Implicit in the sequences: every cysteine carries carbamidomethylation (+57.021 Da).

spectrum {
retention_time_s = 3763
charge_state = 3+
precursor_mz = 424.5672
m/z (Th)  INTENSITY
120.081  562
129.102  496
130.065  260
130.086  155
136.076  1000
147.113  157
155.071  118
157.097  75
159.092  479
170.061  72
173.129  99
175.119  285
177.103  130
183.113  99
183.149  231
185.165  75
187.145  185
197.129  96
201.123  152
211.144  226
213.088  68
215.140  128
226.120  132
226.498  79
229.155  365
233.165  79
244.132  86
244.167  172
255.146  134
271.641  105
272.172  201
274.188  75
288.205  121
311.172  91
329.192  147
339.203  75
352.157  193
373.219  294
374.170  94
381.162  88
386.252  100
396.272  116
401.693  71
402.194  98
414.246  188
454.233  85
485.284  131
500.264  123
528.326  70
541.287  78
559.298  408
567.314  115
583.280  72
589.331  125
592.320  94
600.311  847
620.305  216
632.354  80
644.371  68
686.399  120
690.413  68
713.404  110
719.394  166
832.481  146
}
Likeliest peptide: RSGIADLWTPR [99%]
Modified residues: none; Formula: C56H90N18O16; Calculated monoisotopic mass: 1270.6782 Da; Error: +1.2 ppm; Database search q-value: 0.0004
What each peak is: 159.092 immonium W | 175.119 y1 | 255.146 y2-17 | 271.641 y4-17^2 | 272.172 y2 | 373.219 y3 | 386.252 a4 | 414.246 b4 | 485.284 b5 | 541.287 y4-18 | 559.298 y4 | 583.280 b6-17 | 600.311 b6

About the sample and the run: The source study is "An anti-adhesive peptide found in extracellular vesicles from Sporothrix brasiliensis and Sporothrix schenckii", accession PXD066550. Sample species: Sporothrix sp. The digesting enzyme was trypsin. The mass spectrometer used was Orbitrap Exploris 480, with HCD as the fragmentation method.